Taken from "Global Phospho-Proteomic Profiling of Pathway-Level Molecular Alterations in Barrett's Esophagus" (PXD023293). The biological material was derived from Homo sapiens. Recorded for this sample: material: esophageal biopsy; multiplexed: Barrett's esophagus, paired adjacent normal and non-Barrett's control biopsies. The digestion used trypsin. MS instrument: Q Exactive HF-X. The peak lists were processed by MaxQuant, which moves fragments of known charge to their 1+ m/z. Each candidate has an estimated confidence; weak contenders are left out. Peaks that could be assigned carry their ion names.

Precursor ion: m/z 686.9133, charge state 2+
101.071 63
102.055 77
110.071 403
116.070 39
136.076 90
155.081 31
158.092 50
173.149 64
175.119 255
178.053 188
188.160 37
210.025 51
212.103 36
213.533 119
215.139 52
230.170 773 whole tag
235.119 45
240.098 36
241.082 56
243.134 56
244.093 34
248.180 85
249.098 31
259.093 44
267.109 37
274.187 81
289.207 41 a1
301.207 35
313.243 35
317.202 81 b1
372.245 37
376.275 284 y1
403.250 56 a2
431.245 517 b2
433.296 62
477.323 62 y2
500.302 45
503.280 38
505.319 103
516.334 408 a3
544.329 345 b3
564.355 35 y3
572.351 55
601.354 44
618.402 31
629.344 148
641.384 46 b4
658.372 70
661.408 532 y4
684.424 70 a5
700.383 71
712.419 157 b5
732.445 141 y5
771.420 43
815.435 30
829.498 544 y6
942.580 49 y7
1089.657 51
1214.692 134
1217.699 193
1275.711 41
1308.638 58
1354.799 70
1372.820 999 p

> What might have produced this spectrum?
(tmt)-SNLPAPSTK(tmt)
Posterior probability: 99%
Also possible: none